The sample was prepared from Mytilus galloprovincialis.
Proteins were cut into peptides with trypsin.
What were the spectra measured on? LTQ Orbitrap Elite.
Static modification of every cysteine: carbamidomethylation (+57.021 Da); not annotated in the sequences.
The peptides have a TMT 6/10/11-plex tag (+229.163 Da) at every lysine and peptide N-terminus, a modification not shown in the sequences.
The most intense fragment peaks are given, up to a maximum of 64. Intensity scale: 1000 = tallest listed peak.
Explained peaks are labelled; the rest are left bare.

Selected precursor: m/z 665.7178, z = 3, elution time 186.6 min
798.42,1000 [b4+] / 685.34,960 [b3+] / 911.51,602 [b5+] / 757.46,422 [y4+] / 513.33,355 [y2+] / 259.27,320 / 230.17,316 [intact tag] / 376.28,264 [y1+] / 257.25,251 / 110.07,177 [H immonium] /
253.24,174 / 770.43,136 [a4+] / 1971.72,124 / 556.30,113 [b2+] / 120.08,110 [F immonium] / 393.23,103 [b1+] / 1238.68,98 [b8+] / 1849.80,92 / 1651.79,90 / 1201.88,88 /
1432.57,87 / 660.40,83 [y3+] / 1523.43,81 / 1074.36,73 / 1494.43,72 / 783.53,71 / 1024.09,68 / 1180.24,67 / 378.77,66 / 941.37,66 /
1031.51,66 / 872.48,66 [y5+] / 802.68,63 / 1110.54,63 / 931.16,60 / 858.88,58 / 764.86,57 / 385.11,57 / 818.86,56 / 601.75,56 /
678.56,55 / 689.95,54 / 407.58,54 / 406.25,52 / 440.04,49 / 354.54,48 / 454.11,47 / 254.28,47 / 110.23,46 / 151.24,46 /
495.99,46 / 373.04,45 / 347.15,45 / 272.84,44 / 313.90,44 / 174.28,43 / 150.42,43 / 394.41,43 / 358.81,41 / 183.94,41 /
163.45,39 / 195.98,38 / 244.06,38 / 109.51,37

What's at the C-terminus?
Lysine [K].

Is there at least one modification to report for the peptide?
No modification to report.

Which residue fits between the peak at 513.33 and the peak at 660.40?
The residue mass of phenylalanine (F) is 147.07, which matches the gap of 147.07.

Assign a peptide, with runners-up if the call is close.
YYEIILVDPFHK
Posterior probability: 99%

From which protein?
Ribosomal protein L15 (MGAL_10B017926, A0A8B6GIJ9), residues 135 to 146.

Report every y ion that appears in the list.
y1, y2, y3, y4 and y5.

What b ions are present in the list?
b1, b2, b3, b4, b5 and b8.

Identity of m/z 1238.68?
m/z 1238.68 is assigned as b8+, that is, the first 8 residues (YYEIILVD), charge 1+.